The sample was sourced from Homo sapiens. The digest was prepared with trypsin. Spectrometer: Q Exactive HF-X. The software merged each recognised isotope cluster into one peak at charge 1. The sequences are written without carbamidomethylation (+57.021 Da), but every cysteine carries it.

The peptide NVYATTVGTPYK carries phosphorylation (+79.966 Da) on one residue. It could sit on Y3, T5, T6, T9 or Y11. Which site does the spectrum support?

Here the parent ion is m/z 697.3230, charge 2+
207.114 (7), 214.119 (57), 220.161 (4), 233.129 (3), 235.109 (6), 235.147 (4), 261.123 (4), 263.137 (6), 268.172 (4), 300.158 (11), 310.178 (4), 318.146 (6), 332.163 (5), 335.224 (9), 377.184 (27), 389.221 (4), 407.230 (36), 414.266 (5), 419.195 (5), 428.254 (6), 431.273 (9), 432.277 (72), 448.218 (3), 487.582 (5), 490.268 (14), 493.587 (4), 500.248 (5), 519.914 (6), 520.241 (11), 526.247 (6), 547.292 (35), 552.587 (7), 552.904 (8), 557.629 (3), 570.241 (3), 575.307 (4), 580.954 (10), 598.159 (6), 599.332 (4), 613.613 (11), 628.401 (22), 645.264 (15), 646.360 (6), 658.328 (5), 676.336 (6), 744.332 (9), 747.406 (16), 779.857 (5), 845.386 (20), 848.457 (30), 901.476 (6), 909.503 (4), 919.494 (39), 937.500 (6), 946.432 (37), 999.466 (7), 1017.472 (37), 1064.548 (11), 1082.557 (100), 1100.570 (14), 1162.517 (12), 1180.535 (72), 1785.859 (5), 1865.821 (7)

There is a fit between y2 at 310.178 and y3 at 407.230 and T9, and none between y2 at 310.178 and y3 at 407.230 and Y11. The site that agrees with y5 at 645.264 and y6 at 744.332 is T9 and not T6. y5 at 645.264, y6 at 744.332 and y7 at 845.386: consistent with T9, not with T5. The peptide is NVYATTVGT[+79.9663]PYK, with the modification on T9.

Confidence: 99%
Annotation: 207.11 (int. YA-CO); 214.12 (b2); 233.13 (int. PY-CO); 235.11 (int. YA); 261.12 (int. PY); 310.18 (y2); 377.18 (b3); 389.22 (y3-H2O); 407.23 (y3); 448.22 (b4); 490.27 (y4-H3PO4); 547.29 (y5-H3PO4); 570.24 (y4-H2O); 645.26 (y5); 646.36 (y6-H3PO4); 744.33 (y6); 747.41 (y7-H3PO4); 845.39 (y7); 848.46 (y8-H3PO4); 919.49 (y9-H3PO4); 946.43 (y8); 999.47 (y9-H2O); 1017.47 (y9); 1082.56 (y10-H3PO4); 1162.52 (y10-H2O); 1180.54 (y10)